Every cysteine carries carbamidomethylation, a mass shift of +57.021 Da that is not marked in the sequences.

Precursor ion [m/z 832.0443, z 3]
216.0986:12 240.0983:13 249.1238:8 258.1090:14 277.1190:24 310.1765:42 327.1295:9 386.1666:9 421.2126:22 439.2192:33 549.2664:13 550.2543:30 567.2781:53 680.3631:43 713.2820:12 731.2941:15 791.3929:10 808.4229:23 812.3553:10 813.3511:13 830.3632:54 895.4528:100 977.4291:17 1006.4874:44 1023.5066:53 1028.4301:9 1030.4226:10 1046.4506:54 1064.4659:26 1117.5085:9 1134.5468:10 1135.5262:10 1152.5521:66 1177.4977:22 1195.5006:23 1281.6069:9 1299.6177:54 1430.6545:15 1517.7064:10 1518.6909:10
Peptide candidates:
#1 AAGGEGSSNVFSMFEQSQIQEYK - high
Modified residues: none | Elemental formula: C107H160N28O39S | Monoisotopic mass: 2493.1118 Da | Error: -0.3 ppm | Matched intensity: 94% | Protein: Myosin regulatory light chain 2, skeletal muscle isoform A (mylpfa, O93409) | Location: 10-32 | Measured neutral mass: 2493.111 Da | Stretches of unproven order: A1-E5, G6-N9, Y22-K23
Explained peaks:
  216.0986 internal QS
  240.0983 internal EQ-H2O
  249.1238 internal FE-CO
  258.1090 internal EQ
  277.1190 internal FE
  310.1765 y2
  386.1666 b5
  421.2126 y3-H2O
  439.2192 y3
  549.2664 y4-H2O
  550.2543 y4-NH3
  567.2781 y4
  680.3631 y5
  713.2820 b9-H2O
  731.2941 b9
  791.3929 y6-NH3
  808.4229 y6
  812.3553 b10-H2O
  830.3632 b10
  895.4528 y7
  977.4291 b11
  1006.4874 y8-NH3
  1023.5066 y8
  1046.4506 b12-H2O
  1064.4659 b12
  1134.5468 y9-H2O
  1135.5262 y9-NH3
  1152.5521 y9
  1177.4977 b13-H2O
  1195.5006 b13
  1281.6069 y10-H2O
  1299.6177 y10
  1430.6545 y11
  1517.7064 y12

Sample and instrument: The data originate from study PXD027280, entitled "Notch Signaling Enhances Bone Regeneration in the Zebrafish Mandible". The sample material stems from Danio rerio. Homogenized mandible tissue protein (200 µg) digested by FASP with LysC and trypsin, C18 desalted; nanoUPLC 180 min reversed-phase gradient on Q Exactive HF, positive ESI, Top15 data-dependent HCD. Sample details: material: regenerating mandible tissue. Enzyme used for proteolysis: trypsin. The instrument in this experiment was Q Exactive HF. Processing: isotope clusters collapsed and converted to charge 1; other peaks left as measured.